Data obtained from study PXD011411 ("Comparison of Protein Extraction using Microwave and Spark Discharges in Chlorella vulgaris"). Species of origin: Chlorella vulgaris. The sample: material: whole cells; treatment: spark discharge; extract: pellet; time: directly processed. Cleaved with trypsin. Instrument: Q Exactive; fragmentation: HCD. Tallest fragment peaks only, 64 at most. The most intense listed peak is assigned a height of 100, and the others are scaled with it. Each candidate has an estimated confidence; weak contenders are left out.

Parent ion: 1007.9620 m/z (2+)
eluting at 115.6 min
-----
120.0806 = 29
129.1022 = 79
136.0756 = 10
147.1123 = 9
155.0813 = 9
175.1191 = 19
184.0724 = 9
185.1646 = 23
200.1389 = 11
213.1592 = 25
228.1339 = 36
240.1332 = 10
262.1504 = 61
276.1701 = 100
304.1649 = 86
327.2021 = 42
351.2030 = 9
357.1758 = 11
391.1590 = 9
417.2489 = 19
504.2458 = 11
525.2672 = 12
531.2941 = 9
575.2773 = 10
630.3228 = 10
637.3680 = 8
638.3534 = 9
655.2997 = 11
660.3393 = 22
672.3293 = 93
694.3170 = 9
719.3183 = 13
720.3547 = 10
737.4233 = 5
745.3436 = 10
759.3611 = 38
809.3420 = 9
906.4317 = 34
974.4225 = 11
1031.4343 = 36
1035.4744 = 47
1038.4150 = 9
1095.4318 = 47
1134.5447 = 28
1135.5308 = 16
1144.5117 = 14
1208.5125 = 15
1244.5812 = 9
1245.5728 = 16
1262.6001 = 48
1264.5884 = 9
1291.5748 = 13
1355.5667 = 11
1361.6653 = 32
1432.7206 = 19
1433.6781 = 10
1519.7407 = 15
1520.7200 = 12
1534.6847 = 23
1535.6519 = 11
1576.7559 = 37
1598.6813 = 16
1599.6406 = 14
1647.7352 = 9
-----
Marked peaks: 175.1191 y1, 694.3170 y6, 809.3420 y7, 1038.4150 y10, 1095.4318 y11, 1208.5125 y12, 1355.5667 y13, 1598.6813 y16, 304.1649 b2, 417.2489 b3, 531.2941 b5, 660.3393 b6, 630.3228 y6-CH4SO, 745.3436 y7-CH4SO, 1031.4343 y11-CH4SO, 129.1022 a1, 276.1701 a2, 228.1339 int IGG, 357.1758 int IGGE, 391.1590 int GGEF, 120.0806 imm F
Sequences that fit:
1. (cam)-VFIGGEFIGGGDDTEAM(ox)AR, 0.75
Measured neutral mass: 2013.909 Da